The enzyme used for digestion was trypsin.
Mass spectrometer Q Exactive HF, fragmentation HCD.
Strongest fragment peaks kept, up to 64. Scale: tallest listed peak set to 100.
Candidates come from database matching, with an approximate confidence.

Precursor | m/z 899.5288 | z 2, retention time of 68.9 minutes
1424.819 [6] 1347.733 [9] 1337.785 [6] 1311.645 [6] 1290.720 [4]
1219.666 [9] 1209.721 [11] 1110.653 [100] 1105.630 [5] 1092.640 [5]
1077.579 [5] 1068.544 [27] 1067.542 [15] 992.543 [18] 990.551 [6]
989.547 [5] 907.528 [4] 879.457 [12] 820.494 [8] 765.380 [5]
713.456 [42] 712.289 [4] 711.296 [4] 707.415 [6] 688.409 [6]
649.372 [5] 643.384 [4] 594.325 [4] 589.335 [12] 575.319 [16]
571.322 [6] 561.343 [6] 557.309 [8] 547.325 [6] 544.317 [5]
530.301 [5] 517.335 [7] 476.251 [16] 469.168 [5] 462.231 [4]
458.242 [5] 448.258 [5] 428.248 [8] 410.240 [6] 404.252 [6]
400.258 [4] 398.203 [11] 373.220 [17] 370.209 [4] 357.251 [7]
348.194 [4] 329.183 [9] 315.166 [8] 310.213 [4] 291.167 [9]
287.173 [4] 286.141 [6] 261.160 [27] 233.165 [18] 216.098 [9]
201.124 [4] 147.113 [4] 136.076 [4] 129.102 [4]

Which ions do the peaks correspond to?
147.113 y1, 291.167 y3, 404.252 y4, 517.335 y5, 713.456 y7, 1110.653 y11, 1209.721 y12, 1337.785 y14, 1424.819 y15, 261.160 b2, 589.335 b6, 688.409 b7, 129.102 y1-H2O, 1092.640 y11-H2O, 571.322 b6-H2O, 233.165 a2, 561.343 a6, 201.124 LS internal, 216.098 SGA internal, 310.213 PVL internal, 315.166 SGAV internal, 329.183 LSGA internal, 348.194 FLS internal, 398.203 VPSN internal, 410.240 NVPV internal, 594.325 PSNVPV internal

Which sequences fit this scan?
IFLSGAVPSNVPVLLSGK (99%)
Probable co-eluting peptide: TTTFGANIITEYIPTR, charge 2, m/z 899.48; its peaks: 373.220 y3, 649.372 y5, 879.457 y7, 992.543 y8, 1105.630 y9, 1219.666 y10, 1347.733 y12